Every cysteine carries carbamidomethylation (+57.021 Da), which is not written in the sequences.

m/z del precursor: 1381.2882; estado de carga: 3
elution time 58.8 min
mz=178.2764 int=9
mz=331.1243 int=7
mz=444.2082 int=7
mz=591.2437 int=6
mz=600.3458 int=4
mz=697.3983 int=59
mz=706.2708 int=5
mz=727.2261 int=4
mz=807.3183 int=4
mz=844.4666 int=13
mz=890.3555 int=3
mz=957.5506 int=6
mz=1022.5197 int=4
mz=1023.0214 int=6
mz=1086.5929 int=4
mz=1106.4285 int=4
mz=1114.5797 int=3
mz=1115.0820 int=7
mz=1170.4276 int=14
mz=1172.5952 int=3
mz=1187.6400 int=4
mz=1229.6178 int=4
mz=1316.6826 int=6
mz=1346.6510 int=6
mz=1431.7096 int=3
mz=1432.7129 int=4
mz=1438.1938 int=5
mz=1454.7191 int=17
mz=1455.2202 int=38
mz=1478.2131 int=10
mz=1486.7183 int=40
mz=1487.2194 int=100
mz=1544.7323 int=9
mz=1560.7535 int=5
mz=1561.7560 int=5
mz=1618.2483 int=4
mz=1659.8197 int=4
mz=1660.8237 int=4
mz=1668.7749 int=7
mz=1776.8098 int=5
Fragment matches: y5 = 600.3458, y6 = 697.3983, y7 = 844.4666, y8 = 957.5506, y9 = 1086.5929, y10 = 1187.6400, y11 = 1316.6826, y12 = 1431.7096, y13 = 1560.7535, y14 = 1659.8197, y17(2+) = 1022.5197, y19(2+) = 1114.5797, y25(2+) = 1438.1938, y26(2+) = 1486.7183, b3 = 331.1243, b4 = 444.2082, b10 = 1170.4276, y26-CH4SO(2+) = 1454.7191, y26-NH3(2+) = 1478.2131, y17(2+) 13C = 1023.0214, y19(2+) 13C = 1115.0820, y12 13C = 1432.7129, y26-CH4SO(2+) 13C = 1455.2202, y26(2+) 13C = 1487.2194, y13 13C = 1561.7560, y14 13C = 1660.8237
Peptide call: SENLMDTTM[Dioxidation]DPPSSM[Oxidation]NDALREVVEDETELFPPNLTR 0.20 / SENLM[Oxidation]DTTMDPPSSM[Dioxidation]NDALREVVEDETELFPPNLTR 0.10 / SENLM[Oxidation]DTTM[Dioxidation]DPPSSMNDALREVVEDETELFPPNLTR 0.05
These differ only in where the modification sits.
Observed mass: 4140.843 Da

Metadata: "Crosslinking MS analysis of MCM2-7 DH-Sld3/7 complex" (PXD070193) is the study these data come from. Sample from Saccharomyces cerevisiae. Crosslinking mass spectrometry was used to check the 3D organisation of the phosphorylated MCM2-7 double hexamer bound to Sld3-Sld7, especially the flexible Sld3/7 regions, in support of cryo-EM models. A single BS3-crosslinked preparation was digested and fractionated by size exclusion chromatography, and each fraction was analysed by LC-MS/MS, with some fractions injected twice. Recorded for this sample: run type: fraction series; material: purified MCM2-7 double hexamer-Sld3/Sld7 protein complex; treatment: BS3 crosslinking; dose: 5 mM BS3; extract: tryptic peptides, size exclusion enriched crosslinked peptides; fraction: SEC fraction 6. Enzyme: trypsin. These spectra were measured on Orbitrap Fusion Lumos.